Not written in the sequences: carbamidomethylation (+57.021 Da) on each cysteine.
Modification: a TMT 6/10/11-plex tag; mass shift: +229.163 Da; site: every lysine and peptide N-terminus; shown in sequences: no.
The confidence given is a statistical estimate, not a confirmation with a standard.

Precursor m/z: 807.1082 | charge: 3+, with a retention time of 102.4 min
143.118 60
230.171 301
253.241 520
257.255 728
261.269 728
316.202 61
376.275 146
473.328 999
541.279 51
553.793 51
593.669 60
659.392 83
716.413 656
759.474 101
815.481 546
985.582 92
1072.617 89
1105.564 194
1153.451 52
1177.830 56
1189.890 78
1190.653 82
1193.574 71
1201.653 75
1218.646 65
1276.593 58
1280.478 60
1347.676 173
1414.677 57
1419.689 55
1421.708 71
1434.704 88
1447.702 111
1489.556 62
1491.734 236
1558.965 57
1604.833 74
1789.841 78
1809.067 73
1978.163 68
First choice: GKDECGIESGIVGGEPK
How sure: 99%
Modified residues: only the fixed ones
Chemical formula: C95[13C]12H178N23[15N]3O34S
Theoretical neutral mass: 2418.3033 Da
Precursor error: -0.2 ppm
Intensity explained: 55%
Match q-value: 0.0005
From protein: Cathepsin B-like cysteine proteinase (MGAL_10B076451, A0A8B6DHE3)
Residues: 319-335
Measured neutral mass: 2418.303 Da
Peak identities:
m/z 230.171: intact tag
m/z 376.275: y1
m/z 473.328: y2
m/z 659.392: y4
m/z 716.413: y5
m/z 759.474: b3
m/z 815.481: y6
m/z 985.582: y8
m/z 1072.617: y9
m/z 1105.564: b6
m/z 1190.653: a7
m/z 1201.653: y10
m/z 1218.646: b7
m/z 1347.676: b8
m/z 1434.704: b9
m/z 1491.734: b10
m/z 1604.833: b11

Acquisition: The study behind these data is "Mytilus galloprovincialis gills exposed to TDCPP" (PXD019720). Source organism: Mytilus galloprovincialis. Conditions of this sample: run type: fraction series; material: gills; mixed conditions: control, solvent control (acetone) and TDCPP 10 µg/L at 7 and 28 days; extract: high pH reversed-phase peptide fraction; fraction: fraction 3. Cleaved with trypsin. Instrument for these spectra: LTQ Orbitrap Elite.